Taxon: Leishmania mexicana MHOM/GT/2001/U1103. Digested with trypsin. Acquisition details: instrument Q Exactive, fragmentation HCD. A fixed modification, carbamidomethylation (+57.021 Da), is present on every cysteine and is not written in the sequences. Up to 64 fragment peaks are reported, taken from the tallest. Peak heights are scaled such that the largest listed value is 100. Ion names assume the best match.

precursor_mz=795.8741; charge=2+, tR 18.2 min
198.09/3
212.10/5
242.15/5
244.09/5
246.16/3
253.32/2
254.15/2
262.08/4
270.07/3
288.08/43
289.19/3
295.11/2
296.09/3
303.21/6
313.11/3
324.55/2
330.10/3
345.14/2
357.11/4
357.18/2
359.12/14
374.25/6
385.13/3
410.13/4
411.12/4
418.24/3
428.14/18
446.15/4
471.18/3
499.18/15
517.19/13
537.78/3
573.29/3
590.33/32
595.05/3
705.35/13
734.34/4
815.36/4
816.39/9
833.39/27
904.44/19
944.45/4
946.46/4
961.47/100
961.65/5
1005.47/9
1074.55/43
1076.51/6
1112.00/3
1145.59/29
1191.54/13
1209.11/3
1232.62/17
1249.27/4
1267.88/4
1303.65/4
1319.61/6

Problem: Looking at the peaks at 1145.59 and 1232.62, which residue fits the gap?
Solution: Observed 87.03, residue mass 87.03, matched to serine (S).

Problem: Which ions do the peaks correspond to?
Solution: 303.21 is y2 +RK, 374.25 is y3 +A, 590.33 is y5 +SE, 705.35 is y6 +D, 904.44 is y8 +AQ, 961.47 is y9 +G, 1074.55 is y10 +L, 537.78 is y10(2+), 1145.59 is y11 +A, 1232.62 is y12 +S, 1303.65 is y13 +A, 288.08 is b3 +DGD, 359.12 is b4 +A, 446.15 is b5 +S, 517.19 is b6 +A, 816.39 is y7-NH3, 944.45 is y9-NH3, 270.07 is b3-H2O, 428.14 is b5-H2O, 499.18 is b6-H2O, 242.15 is internal ALG, 244.09 is internal QD, 345.14 is internal DASA

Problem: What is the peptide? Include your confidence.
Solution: DGDASALGAQDSEARK
Conf.: 99%

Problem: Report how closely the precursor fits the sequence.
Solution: The theoretical value, m/z 795.8713, yields a relative error of +3.5 ppm.

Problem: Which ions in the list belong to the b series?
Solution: b3, b4, b5 and b6.

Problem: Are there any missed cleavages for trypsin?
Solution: Yes: after R15 (1 in all).